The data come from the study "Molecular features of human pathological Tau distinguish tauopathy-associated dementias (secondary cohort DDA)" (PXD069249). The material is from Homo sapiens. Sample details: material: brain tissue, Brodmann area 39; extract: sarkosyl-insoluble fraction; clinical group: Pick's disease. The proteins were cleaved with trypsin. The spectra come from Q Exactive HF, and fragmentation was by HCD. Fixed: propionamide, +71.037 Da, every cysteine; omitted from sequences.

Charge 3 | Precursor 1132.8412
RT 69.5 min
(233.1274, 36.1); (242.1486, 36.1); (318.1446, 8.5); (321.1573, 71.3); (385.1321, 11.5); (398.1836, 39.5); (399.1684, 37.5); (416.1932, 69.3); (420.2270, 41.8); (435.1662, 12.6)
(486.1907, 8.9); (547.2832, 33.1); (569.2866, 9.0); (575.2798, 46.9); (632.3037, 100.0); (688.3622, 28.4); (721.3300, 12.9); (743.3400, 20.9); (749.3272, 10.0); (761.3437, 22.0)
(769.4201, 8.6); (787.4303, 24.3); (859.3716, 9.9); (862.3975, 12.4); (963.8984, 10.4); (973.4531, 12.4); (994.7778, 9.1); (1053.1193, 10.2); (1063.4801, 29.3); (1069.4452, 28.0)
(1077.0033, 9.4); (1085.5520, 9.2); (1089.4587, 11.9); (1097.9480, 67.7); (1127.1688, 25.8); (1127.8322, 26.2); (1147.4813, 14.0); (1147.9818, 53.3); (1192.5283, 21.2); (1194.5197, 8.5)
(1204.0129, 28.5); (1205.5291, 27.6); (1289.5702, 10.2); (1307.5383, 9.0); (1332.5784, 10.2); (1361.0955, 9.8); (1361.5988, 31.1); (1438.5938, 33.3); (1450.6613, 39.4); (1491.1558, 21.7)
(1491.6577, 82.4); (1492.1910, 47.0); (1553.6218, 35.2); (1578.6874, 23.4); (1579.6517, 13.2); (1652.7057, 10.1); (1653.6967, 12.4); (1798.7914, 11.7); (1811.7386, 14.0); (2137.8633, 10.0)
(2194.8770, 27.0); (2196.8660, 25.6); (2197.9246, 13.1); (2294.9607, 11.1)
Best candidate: QICPYGSGIIVGPDDSAVDMDECKEPDVCK
How sure: 0.99
Elemental formula: C142H226N36O52S4 | Mass error: -0.4 ppm | Backbone bonds with an ion: 18 of 29 | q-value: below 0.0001 | From protein: Fibrillin-1 (FBN1, P35555) | Location: 2109-2138 | Protein's organism: Homo sapiens | Precursor neutral mass: 3395.502 Da | Order not fixed by the main ion series: Q1-I2, P4-Y5, S7-I9, P13-A17, C23-K24, P26-D27, C29-K30
Fragment matches: b2+ 242.15; internal-PYG 318.14; y2+ 321.16; internal-GPDD 385.13; b3-H2O+ 398.18; b3-NH3+ 399.17; b3+ 416.19; y3+ 420.23; internal-CPY 435.17; internal-PYGSGI 575.28; y5+ 632.30; y6-H2O+ 743.34; y6+ 761.34; b8-H2O+ 859.37; b9-NH3+ 973.45; y8+ 1063.48; y18++ 1069.45; b10-H2O+ 1085.55; y19++ 1097.95; prec-NH3+++ 1127.17; y20++ 1147.48; y9+ 1192.53; y21++ 1204.01; y10+ 1307.54; y24++ 1332.58; y25++ 1361.10; y25++ isotope 1361.60; y11+ 1438.59; y27++ 1491.16; y12+ 1553.62; y13+ 1652.71; y13+ isotope 1653.70; y18+ 2137.86; y19+ 2194.88
Likely interfering peptide: IPSAVGYQPTLATDMGTMQER (2+, m/z 1133.55): b7+ 688.36; y6+ 721.33; y13+ 1450.66; y16+ 1798.79